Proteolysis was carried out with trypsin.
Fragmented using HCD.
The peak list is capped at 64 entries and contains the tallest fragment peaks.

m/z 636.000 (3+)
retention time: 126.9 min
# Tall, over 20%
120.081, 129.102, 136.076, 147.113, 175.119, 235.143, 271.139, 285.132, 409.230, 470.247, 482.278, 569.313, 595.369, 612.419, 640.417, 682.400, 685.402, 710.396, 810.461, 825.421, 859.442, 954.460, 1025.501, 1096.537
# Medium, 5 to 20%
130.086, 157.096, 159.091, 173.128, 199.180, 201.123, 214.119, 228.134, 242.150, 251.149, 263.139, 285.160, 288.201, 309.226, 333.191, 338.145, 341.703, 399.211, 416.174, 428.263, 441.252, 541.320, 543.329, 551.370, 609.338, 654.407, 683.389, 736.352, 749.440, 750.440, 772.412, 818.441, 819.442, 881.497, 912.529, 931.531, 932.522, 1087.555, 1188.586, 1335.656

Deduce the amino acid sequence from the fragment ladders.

Charge 3+ and m/z 636.000 put the neutral mass of the precursor at 1904.978 Da.

y ladder as read from the C-terminus, with water plus a proton (19.018) as the base:
y1 175.119: +156.101 = R
y2 288.201: +113.082 = L/I
y4 482.278: +194.077 = tentatively G + H, order unknown
y5 595.369: +113.091 = L/I
y6 710.396: +115.027 = D
y7 825.421: +115.025 = D
y8 954.460: +129.039 = perhaps E
y9 1025.501: +71.041 = A
y10 1096.537: +71.036 = A
Spacing between the final y ion and MH+: 809.45 = a stretch of undetermined residues

For the b series, read from the N-terminus and start from a proton (1.007):
b? 399.211: +398.204 = a stretch of undetermined residues
b? 470.247: +71.036 = A
b? 569.313: +99.066 = V
b? 682.400: +113.087 = L/I
b? 810.461: +128.061 = Q
b? 881.497: +71.036 = A

What the steps support is {398.204}AVLQAA{129.039}DDL{194.077}LR; they leave the rest open. Mass does not tell L from I, so L stands for either.

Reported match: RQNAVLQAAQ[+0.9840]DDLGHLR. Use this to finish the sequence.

- RQN: calculated 398.203, observed 398.204
- Q[+0.9840]: calculated 129.043, observed 129.039
- GH: calculated 194.080, observed 194.077
Its calculated mass is 1904.982 Da, and the precursor gives 1904.978.

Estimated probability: 99%
Fragment matches: 175.119 y(1), 242.150 LQ internal, 251.149 HL internal, 271.139 QAA internal, 285.160 b(5) 2+, 288.201 y(2), 333.191 b(6)-NH3 2+, 341.703 b(6) 2+, 399.211 b(3), 441.252 b(8) 2+, 470.247 b(4), 482.278 y(4), 541.320 a(5), 569.313 b(5), 595.369 y(5), 654.407 a(6), 682.400 b(6), 710.396 y(6), 810.461 b(7), 825.421 y(7), 881.497 b(8), 954.460 y(8), 1025.501 y(9), 1096.537 y(10)